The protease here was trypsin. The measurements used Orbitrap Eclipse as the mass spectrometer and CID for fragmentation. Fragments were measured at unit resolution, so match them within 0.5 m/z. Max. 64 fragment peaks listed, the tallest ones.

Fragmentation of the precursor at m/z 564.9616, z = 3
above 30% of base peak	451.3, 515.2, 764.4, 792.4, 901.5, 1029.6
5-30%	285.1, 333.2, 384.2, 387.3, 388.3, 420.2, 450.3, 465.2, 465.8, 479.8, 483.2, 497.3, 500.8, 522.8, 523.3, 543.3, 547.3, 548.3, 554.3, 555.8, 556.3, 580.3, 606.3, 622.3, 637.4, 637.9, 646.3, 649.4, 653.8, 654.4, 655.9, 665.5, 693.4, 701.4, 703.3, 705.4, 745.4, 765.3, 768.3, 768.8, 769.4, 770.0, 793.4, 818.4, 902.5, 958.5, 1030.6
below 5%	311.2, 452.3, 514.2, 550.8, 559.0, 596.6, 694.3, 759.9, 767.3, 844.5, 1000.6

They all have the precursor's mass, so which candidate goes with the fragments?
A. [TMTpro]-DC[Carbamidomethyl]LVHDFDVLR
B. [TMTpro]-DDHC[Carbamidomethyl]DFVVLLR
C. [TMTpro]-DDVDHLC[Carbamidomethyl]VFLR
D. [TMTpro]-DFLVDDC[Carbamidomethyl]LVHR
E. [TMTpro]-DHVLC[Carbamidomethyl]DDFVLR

A, peptide [TMTpro]-DC[Carbamidomethyl]LVHDFDVLR. Matching b and y ions: 18 for A, 7 for B, 6 for C, 3 for D and 12 for E.

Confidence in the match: secure
What each peak is:
387.3 → y3
388.3 → y3 M+1
420.2 → b1
451.3 → y7^2
465.2 → b5^2
500.8 → y8^2
522.8 → b6^2
580.3 → b2
637.4 → y10^2
649.4 → y5
653.8 → b8^2
693.4 → b3
703.3 → b9^2
759.9 → b10^2
764.4 → y6
765.3 → y6 M+1
792.4 → b4
793.4 → b4 M+1
901.5 → y7
902.5 → y7 M+1
1000.6 → y8